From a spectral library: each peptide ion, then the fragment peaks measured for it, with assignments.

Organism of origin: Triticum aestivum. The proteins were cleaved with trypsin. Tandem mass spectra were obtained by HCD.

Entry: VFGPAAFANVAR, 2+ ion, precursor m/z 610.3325
110.072  420
115.087  52
120.081  1000 <F immonium>
126.056  88
127.087  119
129.103  956
130.087  185
136.076  270
141.103  137
143.119  64
147.113  299
155.082  172
159.093  104
169.097  155
171.076  128
171.113  68
175.119  284 <y1>
183.114  57
183.150  113
185.165  153
187.109  57
189.088  90
199.071  111
199.181  61
200.104  100
201.124  220
207.114  57
211.144  95
219.150  294 <a2>
224.103  76
226.120  218 <GPA internal>
229.119  143
233.164  89
240.136  76 <PAA internal>
242.187  71
244.094  113
244.165  151
247.145  90 <b2>
251.152  67
257.162  64
269.162  60
270.109  71
275.209  155
287.135  63
315.129  72
342.203  70
439.261  76
457.232  69
458.755  121 <y9^2>
459.266  114 <y4>
494.806  64
530.306  196 <y5>
567.359  77
677.374  443 <y6>
688.381  136
713.460  283
748.412  376 <y7>
752.377  94
785.907  69
819.450  242 <y8>
872.502  93
916.505  152 <y9>
973.524  516 <y10>
1070.668  53
Certainty: near certain, 99%

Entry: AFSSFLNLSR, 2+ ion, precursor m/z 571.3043
110.071  125
112.087  25 <R-NH3 immonium>
115.087  42
116.071  33
120.081  1000 <F immonium>
129.066  28
129.103  151
130.065  30
130.087  61
136.076  99
143.118  51
147.113  96
157.061  23
157.134  25
158.093  33 <y1-NH3>
159.092  95
169.134  58
171.113  27
173.129  67 <LS-CO internal>
175.120  181 <y1>
183.149  38
185.129  25
185.166  40
186.124  53
191.118  589 <a2>
197.129  48
199.181  112
200.140  29 <LN-CO internal>
201.123  54 <LS internal>
207.114  59 <FS-CO internal>
214.119  43
219.114  206 <b2>
225.778  26
226.120  58
227.176  31
228.135  40 <LN internal>
229.119  24
233.166  42 <FL-CO internal>
235.107  35 <FS internal>
244.166  55
261.160  24 <FL internal>
262.152  44 <y2>
288.137  41 <b3-H2O>
304.130  81 <FSS-H2O internal>
306.147  30 <b3>
322.141  29 <FSS internal>
375.231  39
472.250  32 <y4-NH3>
489.280  178 <y4>
573.374  33
602.364  254 <y5>
672.436  46
673.412  29
743.479  25
749.435  180 <y6>
836.465  235 <y7>
857.516  35
868.528  25
869.523  29
887.471  36
905.488  50 <y8-H2O>
923.497  646 <y8>
928.549  26
933.472  30
Certainty: near certain, 99%